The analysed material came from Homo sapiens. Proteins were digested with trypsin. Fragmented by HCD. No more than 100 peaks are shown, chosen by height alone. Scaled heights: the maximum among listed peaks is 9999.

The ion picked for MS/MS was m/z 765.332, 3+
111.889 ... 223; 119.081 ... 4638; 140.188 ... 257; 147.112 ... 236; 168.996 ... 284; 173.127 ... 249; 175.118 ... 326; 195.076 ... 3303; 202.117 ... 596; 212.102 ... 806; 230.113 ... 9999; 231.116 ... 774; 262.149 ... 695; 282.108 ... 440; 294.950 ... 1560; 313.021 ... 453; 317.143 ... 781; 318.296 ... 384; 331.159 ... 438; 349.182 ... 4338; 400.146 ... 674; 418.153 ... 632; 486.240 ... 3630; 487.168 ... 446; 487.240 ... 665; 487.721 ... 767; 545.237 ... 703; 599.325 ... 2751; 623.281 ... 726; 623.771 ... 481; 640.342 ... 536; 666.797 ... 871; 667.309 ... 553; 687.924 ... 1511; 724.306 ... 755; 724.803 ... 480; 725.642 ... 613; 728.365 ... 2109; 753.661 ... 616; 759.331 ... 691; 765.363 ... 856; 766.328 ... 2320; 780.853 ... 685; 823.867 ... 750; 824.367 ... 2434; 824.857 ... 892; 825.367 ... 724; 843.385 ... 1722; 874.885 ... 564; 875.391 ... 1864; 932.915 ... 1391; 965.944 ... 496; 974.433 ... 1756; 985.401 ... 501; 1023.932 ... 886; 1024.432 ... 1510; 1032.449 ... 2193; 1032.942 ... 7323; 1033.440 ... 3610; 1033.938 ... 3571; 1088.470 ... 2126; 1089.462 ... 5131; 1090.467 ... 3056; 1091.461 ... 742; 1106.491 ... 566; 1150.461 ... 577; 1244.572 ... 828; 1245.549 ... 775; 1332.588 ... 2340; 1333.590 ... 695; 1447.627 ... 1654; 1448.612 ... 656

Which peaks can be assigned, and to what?
m/z 175.12: y_1 +R
m/z 262.15: y_2 +S
m/z 349.18: y_3 +S
m/z 486.24: y_4 +H
m/z 599.33: y_5 +L
m/z 728.37: y_6 +E
m/z 843.39: y_7 +N(+0.98)
m/z 974.43: y_8 +M
m/z 487.72: y_8²⁺
m/z 1089.46: y_9 +D
m/z 545.24: y_9²⁺
m/z 1245.55: y_11 +GV
m/z 623.28: y_11²⁺
m/z 1332.59: y_12 +S
m/z 666.80: y_12²⁺
m/z 1447.63: y_13 +D
m/z 724.31: y_13²⁺
m/z 780.85: y_14²⁺ +L
m/z 824.37: y_15²⁺ +S
m/z 874.89: y_16²⁺ +T
m/z 1032.94: y_19²⁺ +SND
m/z 230.11: b_2 +TQ
m/z 317.14: b_3 +S
m/z 1023.93: y_19-H2O²⁺
m/z 1024.43: y_19-NH3²⁺
m/z 1088.47: y_20-NH3²⁺
m/z 212.10: b_2-H2O
m/z 202.12: a_2
m/z 759.33: precursor-H2O³⁺
m/z 418.15: internal-SNDT
m/z 231.12: b_2 13C
m/z 487.24: y_4 13C
m/z 724.80: y_13²⁺ 13C
m/z 1033.44: y_19²⁺ 13C
m/z 1033.94: y_19²⁺ 13C2
m/z 1090.47: y_9 13C
m/z 1333.59: y_12 13C

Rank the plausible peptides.
TQSNDTSLDSGVDMN(+0.98)ELHSSR
Match probability: 99%
Competing matches: none